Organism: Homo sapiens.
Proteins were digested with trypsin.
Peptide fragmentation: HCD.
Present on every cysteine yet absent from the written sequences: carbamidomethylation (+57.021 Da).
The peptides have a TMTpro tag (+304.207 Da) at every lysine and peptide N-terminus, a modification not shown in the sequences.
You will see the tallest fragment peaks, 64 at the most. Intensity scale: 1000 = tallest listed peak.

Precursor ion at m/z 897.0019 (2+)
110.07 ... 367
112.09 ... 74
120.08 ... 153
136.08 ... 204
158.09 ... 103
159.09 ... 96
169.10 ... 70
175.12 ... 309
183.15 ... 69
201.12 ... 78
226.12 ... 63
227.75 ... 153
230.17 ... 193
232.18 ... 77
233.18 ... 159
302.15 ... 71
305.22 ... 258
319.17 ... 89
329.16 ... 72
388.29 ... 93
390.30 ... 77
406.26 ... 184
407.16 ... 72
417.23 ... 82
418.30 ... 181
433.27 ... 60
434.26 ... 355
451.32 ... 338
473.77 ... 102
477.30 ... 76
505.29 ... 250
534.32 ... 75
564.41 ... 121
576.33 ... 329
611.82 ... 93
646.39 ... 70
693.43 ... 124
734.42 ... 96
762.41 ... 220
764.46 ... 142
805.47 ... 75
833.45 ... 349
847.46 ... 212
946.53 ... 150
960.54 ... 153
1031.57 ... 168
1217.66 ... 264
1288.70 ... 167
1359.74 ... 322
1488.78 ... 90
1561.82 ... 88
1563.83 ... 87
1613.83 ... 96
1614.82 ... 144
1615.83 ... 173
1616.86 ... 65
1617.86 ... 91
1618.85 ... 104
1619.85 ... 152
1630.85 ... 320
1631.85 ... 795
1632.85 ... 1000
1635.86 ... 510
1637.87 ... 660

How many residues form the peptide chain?
It has 14 residues.

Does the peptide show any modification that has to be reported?
No, there is none to report.

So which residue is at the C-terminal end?
Residue: arginine (R).

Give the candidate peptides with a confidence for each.
EAAWAISNLTISGR
How sure: 99%
Runners-up: none found

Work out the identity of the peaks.
434.26 b1; 833.45 b5; 576.33 b3; 1359.74 y13; 175.12 y1; 1217.66 y11; 305.22 tag ion; 505.29 b2; 762.41 b4; 847.46 y8; 406.26 a1; 1031.57 y10; 1288.70 y12; 960.54 y9; 1619.85 b13 isotope; 946.53 b6; 1618.85 b13; 158.09 y1-NH3; 734.42 a4; 159.09 immonium W; 319.17 y3; 477.30 a2; 112.09 immonium R-NH3; 329.16 internal-AAW; 302.15 y3-NH3; 646.39 y6